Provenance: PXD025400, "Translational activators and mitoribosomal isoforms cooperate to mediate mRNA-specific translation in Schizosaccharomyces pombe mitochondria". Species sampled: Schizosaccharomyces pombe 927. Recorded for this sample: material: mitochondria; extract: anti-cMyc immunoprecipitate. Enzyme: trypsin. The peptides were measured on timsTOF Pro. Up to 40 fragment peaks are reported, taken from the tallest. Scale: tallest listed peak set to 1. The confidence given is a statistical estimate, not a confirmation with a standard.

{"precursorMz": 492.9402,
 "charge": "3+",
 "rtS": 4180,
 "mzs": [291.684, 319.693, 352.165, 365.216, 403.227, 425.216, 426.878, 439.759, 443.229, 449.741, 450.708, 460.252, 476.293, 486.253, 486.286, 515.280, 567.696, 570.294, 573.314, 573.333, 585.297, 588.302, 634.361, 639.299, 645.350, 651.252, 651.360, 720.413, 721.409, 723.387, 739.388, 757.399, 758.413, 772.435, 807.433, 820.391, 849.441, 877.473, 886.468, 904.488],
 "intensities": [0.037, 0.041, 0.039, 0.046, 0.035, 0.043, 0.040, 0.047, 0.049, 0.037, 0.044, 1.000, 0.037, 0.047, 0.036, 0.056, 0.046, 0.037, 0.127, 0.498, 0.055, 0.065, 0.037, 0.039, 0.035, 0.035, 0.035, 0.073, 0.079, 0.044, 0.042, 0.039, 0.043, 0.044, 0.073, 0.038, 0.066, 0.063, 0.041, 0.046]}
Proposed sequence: LEKDIASFIGVER
How sure: confident, 99%
Next best: -
Calculated mass: 1475.7984 Da
Mass error: +0.3 ppm
Explained intensity: 58%
Backbone bonds with an ion: 6 of 12
Protein match: Serine palmitoyltransferase 1 (lcb1, O59682)
Residues: 177-189
Protein's organism: Schizosaccharomyces pombe
Precursor neutral mass: 1475.799 Da
Residues whose order the peaks leave open: L1-D4, I5-A6, V11-R13
Fragment ions:
ion	m/z
y3	403.227
y4	460.252
y5	573.333
y6	720.413
y7	807.433
b4	486.253
b7	757.399
b8	904.488
y4-NH3	443.229
b7-H2O	739.388
b8-H2O	886.468